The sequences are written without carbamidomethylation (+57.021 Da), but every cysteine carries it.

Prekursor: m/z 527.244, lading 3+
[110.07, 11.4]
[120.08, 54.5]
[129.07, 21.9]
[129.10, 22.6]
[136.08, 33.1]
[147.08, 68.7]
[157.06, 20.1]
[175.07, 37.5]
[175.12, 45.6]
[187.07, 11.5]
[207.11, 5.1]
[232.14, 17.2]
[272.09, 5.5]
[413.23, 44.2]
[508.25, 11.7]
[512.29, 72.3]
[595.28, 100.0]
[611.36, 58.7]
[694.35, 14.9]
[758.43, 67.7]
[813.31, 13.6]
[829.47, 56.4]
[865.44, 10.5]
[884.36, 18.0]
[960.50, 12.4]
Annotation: 175.12 y1 +R, 413.23 y3 +TH, 207.11 y3++, 512.29 y4 +V, 611.36 y5 +V, 758.43 y6 +F, 829.47 y7 +A, 960.50 y8 +M, 175.07 b2 +SS, 157.06 b2-H2O, 272.09 b3-H2O, 147.08 a2, 187.07 internal GE, 110.07 H immonium, 120.08 F immonium
Sequences that fit: {"SSDGEGSMAFVVTHR": "confident"}
Molecular formula: C65H102N20O24S
Intensity explained: 68%
Cleavages seen: 8 of 14
Protein: Uncharacterized protein (PP_5467, A0A140FW16)
Organism: Pseudomonas putida

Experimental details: Organism(s): Pseudomonas putida KT2440. Experimental condition: strain: PaW85 (KT2440 isogenic); material: whole cells; genotype: wild type; medium: M9 glucose + casamino acids; time: mid-log phase. The enzyme used for digestion was trypsin. Measurements were performed with LTQ Orbitrap XL as the instrument.